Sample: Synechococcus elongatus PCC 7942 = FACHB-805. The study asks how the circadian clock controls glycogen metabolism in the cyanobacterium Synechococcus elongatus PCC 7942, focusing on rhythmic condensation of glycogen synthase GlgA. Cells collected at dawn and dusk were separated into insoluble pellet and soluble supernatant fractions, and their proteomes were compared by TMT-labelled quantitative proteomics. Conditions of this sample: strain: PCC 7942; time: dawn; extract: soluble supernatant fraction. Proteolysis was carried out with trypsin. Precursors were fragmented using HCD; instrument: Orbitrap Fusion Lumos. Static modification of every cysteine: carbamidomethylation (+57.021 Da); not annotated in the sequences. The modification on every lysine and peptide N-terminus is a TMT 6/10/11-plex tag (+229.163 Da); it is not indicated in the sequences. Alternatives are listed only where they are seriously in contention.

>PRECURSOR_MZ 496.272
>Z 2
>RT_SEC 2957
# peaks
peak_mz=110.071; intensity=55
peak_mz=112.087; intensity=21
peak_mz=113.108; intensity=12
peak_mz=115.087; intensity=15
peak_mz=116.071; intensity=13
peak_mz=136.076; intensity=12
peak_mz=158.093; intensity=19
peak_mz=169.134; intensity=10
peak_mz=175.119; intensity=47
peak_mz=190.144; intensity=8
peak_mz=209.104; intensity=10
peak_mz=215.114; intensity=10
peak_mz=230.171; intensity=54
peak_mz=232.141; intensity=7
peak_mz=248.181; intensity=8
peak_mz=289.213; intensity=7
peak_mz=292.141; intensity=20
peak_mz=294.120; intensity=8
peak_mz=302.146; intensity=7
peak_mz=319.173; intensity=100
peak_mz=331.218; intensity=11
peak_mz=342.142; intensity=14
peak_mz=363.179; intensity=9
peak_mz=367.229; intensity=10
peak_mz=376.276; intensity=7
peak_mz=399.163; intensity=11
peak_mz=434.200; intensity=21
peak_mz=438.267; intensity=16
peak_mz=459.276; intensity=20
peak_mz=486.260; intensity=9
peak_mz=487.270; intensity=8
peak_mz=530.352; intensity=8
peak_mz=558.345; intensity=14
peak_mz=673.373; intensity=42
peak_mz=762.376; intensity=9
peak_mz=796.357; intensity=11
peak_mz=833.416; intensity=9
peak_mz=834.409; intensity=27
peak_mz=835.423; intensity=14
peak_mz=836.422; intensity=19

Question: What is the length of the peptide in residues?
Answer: 7 amino acid residues.

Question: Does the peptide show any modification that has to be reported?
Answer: Yes, record deamidation on N4.

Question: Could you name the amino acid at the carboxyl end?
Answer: Arginine [R].

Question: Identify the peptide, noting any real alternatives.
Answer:
  TQVN(deam)SGR: 99%

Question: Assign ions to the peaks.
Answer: 112.087 imm. R-NH3, 158.093 y1-NH3, 175.119 y1, 215.114 y2-NH3, 230.171 cleaved tag, 232.141 y2, 302.146 y3-NH3, 319.173 y3, 331.218 b1, 434.200 y4, 459.276 b2, 487.270 prec-H2O++, 530.352 a3, 558.345 b3, 673.373 b4